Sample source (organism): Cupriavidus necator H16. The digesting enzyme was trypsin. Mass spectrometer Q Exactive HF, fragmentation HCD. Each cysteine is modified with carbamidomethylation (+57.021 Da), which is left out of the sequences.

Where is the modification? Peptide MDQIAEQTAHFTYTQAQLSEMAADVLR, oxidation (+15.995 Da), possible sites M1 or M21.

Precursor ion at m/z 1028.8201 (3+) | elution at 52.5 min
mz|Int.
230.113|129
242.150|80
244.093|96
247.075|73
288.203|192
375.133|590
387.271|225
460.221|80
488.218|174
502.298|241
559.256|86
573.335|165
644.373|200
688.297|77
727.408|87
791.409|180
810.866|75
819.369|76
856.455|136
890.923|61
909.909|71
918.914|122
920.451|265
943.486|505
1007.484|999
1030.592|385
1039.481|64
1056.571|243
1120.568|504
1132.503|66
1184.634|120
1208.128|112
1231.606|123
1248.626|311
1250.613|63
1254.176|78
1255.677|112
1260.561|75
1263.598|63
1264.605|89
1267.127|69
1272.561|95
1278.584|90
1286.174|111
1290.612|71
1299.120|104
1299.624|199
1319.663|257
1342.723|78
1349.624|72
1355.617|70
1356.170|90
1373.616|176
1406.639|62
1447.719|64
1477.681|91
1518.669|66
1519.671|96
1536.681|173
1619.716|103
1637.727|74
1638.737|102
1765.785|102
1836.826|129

M21 bears the modification, and the peptide is MDQIAEQTAHFTYTQAQLSEM[Oxidation]AADVLR. A modification at M21 accounts for b3+ at 375.133, y9+ at 1007.484 and y10+ at 1120.568, whereas one at M1 does not.

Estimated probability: 99%
Annotation: y9+ 1007.484; b3+ 375.133; y9-CH4SO+ 943.486; y10+ 1120.568; y11+ 1248.626; y8+ 920.451; y12+ 1319.663; y10-CH4SO+ 1056.571; y4+ 502.298; y3+ 387.271; y6+ 644.373; y23++ isotope 1299.624; y2+ 288.203; y7+ 791.409; b12+ 1373.616; b4+ 488.218; b13+ 1536.681; y5+ 573.335; y8-CH4SO+ 856.455; internal QT 230.113; b16+ 1836.826; y11-NH3+ 1231.606; b16++ 918.914; y11-CH4SO+ 1184.634; y23++ 1299.120; b14-H2O+ 1619.716; b14+ isotope 1638.737; b15+ 1765.785; b13-H2O+ isotope 1519.671; internal DQ 244.093; b11+ 1272.561; y7-CH4SO+ 727.408; b5+ 559.256; internal QI 242.150; a4+ 460.221; b6+ 688.297; b14++ 819.369; b14+ 1637.727; b2+ 247.075; b16-H2O++ 909.909; y23-NH3++ 1290.612; b12-H2O+ 1355.617; y23-CH4SO++ 1267.127; b13-H2O+ 1518.669; b18++ 1039.481; y13+ 1447.719; y22++ 1263.598